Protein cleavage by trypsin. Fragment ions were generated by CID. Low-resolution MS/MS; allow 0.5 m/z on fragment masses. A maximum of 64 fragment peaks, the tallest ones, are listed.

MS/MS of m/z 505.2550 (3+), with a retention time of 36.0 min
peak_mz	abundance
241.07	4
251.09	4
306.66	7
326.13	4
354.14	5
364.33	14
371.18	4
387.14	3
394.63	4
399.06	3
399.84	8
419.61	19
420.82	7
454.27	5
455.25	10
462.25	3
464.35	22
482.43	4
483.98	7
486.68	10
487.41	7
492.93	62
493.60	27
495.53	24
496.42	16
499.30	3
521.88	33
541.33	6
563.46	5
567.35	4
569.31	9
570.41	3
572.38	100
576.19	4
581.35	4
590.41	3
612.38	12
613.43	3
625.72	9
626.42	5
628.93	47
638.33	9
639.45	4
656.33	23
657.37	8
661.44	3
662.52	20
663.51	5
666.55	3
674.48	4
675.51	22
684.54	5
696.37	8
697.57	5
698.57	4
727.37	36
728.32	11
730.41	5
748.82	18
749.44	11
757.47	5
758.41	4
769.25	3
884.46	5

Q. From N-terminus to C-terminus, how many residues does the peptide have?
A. The peptide has 14 residues.

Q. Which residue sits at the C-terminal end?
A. That is lysine (K).

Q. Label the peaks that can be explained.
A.
* 241.07 = b2-NH3
* 364.33 = y7(2+)
* 371.18 = b3
* 419.61 = y12(3+)
* 455.25 = b4-NH3 or y9-H2O(2+)
* 464.35 = y9(2+)
* 521.88 = y10(2+)
* 541.33 = y5
* 569.31 = b5-H2O
* 570.41 = b5-H2O isotope
* 572.38 = y11(2+)
* 612.38 = y6
* 613.43 = y6 isotope
* 625.72 = b12-H2O(2+)
* 628.93 = y12(2+)
* 656.33 = b6-H2O
* 675.51 = b13-H2O(2+)
* 727.37 = y7
* 728.32 = y7 isotope

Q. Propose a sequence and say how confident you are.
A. QEITDSIDASHAVK
ID confidence: 0.99
Competing matches: none

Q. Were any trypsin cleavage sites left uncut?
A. None were missed.